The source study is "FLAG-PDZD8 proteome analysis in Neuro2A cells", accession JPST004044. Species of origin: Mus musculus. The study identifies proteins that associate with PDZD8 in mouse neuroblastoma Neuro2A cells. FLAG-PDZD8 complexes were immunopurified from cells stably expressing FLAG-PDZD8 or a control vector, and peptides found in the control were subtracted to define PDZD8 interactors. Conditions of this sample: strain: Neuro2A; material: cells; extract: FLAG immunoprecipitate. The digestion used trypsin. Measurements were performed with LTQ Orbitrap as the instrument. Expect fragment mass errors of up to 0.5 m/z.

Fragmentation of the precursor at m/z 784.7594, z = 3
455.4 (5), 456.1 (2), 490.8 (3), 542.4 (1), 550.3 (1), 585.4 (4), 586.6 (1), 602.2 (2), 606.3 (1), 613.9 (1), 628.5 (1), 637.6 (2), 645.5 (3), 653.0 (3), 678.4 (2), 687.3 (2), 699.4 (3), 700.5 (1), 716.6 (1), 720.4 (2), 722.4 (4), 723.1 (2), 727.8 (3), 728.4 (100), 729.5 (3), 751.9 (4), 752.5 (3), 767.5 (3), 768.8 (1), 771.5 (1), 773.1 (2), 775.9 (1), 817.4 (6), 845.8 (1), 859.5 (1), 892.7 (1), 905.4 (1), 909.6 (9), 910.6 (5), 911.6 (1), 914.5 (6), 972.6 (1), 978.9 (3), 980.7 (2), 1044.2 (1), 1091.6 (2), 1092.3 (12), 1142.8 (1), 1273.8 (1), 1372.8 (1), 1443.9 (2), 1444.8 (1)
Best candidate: VAPEEH(cam)PVLLTEAPLNPKANR, very low / (cam)-VAPEEHPVLLTEAPLNPKANR, very low / VAPEEHPVLLTE(cam)APLNPKANR, very low
Localization is not certain.
Interpreted peaks, assuming the first: y8++ (455.4); y9++ (490.8); y5 (585.4); y5 M+1 (586.6); y6 (699.4); y6 M+1 (700.5); y19+++ (728.4); y20+++ (751.9); b7 (817.4); y8 (909.6); y8 M+1 (910.6); y9 (980.7); b12 (1372.8); b13 (1443.9); b13 M+1 (1444.8)